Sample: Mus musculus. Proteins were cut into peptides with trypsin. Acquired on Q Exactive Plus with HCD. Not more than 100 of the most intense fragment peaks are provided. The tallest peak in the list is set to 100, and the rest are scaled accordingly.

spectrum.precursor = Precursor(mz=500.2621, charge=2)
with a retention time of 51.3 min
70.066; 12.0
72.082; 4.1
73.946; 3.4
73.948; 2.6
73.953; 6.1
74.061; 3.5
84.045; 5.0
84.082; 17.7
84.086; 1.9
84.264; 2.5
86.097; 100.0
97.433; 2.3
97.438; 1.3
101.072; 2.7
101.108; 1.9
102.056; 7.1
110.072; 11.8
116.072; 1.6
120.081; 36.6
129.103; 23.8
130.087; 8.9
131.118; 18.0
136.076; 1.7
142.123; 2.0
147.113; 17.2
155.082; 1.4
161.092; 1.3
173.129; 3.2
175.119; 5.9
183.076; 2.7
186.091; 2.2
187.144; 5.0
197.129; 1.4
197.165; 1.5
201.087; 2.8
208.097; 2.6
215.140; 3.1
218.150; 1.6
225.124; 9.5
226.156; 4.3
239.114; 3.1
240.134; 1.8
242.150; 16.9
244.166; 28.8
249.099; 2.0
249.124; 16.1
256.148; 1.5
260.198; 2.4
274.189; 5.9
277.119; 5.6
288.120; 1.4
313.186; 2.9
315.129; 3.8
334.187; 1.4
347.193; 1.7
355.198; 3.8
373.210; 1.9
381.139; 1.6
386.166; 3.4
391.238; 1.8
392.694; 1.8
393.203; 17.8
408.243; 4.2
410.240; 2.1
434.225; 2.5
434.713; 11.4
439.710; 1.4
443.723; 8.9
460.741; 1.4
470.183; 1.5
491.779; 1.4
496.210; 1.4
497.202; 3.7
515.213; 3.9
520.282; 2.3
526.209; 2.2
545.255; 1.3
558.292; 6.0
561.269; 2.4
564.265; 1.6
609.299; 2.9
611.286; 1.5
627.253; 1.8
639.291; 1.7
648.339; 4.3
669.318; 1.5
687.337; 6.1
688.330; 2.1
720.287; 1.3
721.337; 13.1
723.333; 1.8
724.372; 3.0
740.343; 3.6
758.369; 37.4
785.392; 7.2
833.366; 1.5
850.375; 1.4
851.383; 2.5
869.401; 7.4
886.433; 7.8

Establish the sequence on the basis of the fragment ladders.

Taking the precursor at m/z 500.2621 with its charge of 2+, we get a neutral mass of 998.510 Da.

y series, C-terminal residue first, counted from water plus a proton (19.018):
y1 147.113: +128.095 = K
y2 244.166: +97.053 = P
y3 373.210: +129.044 = E
y5 558.292: +185.082 = possibly A + N, or G + Q
y6 687.337: +129.045 = E
y7 758.369: +71.032 = A
y8 886.433: +128.064 = Q
Going from the last y ion to the whole peptide (MH+): 113.08 = L/I

b series, N-terminal end first, starting from the mass of a proton (1.007):
b2 242.150: +241.143 = possibly L/I + Q
b3 313.186: +71.036 = A

What the steps support is LQAE<gap 185.082>EPK; they leave the rest open. L stands for leucine or isoleucine, which have the same mass.

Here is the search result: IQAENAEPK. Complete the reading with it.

185.082 Da is NA, whose residues add up to 185.080.
Its calculated mass is 998.503 Da, and the precursor gives 998.510.

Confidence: near certain, 99%
Assignments:
70.066: imm(P)
84.045: imm(E-H2O)
84.082: imm(K-NH3)
86.097: imm(L/I)
101.072: imm(Q)
101.108: imm(K)
102.056: imm(E)
129.103: y1-H2O
130.087: y1-NH3
147.113: y1
183.076: internal AE-H2O
201.087: internal AE
225.124: b2-NH3
226.156: y2-H2O
242.150: b2
244.166: y2
313.186: b3
315.129: internal AEN
355.198: y3-H2O
373.210: y3
386.166: internal AENA
434.713: y8-H2O++
443.723: y8++
558.292: y5
609.299: b6-H2O
669.318: y6-H2O
687.337: y6
758.369: y7
869.401: y8-NH3
886.433: y8